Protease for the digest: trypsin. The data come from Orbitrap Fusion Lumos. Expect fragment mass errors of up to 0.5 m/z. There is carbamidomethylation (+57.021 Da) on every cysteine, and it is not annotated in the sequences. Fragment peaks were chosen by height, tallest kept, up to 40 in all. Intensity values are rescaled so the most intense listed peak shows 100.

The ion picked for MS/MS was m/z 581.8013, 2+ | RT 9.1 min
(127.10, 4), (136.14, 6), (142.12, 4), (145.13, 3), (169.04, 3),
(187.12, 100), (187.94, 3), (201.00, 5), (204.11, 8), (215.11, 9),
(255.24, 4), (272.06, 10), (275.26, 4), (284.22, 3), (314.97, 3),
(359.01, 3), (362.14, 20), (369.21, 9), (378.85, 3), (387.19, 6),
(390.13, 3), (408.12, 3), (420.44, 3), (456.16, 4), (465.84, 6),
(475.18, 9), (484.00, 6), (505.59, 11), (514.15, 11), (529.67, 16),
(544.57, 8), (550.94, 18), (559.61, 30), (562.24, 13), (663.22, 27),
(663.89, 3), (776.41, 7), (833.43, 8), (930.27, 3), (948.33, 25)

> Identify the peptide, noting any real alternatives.
DVDGLTSISAGK
Certainty: firm
Runners-up: none found

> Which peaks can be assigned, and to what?
m/z 187.12: a2
m/z 663.22: y7
m/z 948.33: y10
m/z 362.14: y4
m/z 562.24: y6
m/z 369.21: b4-18
m/z 475.18: y5
m/z 215.11: b2
m/z 204.11: y2
m/z 833.43: y9
m/z 776.41: y8
m/z 387.19: b4
m/z 275.26: y3

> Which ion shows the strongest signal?
The signal at m/z 187.12 is annotated a2: the first 2 residues (DV), charge 1+, minus CO.

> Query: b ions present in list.
b2 and b4.